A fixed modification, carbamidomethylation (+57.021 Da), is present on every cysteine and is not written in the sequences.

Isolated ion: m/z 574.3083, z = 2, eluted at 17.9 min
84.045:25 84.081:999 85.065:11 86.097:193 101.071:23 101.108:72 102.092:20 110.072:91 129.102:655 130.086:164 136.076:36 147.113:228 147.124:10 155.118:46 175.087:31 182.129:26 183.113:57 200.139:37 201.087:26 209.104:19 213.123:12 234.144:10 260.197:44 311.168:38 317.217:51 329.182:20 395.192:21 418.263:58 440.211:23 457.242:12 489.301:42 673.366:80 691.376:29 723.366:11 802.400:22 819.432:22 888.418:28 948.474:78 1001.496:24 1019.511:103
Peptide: KEQADMGKLK
Estimated confidence: 0.50
Competing matches: KEAQDMGKLK, 0.40
Precursor neutral mass: 1146.602 Da
Assignments (best match):
* 84.05 = imm E-H2O
* 84.08 = imm K-NH3
* 86.10 = imm L/I
* 101.07 = imm Q
* 101.11 = a1
* 129.10 = y1-H2O
* 130.09 = y1-NH3
* 147.11 = y1
* 260.20 = y2
* 440.21 = b4-NH3
* 457.24 = b4
* 673.37 = y6-H2O
* 691.38 = y6
* 888.42 = b8
* 1001.50 = b9
* 1019.51 = y9

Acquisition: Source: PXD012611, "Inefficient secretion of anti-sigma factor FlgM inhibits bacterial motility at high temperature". Source organism: Escherichia coli. Sample details: run type: fraction series; material: cells; pool: peptides of all growth temperatures (37°C and 42°C); extract: high pH reversed-phase peptide fraction. The proteins had been digested by trypsin. The data come from Q Exactive.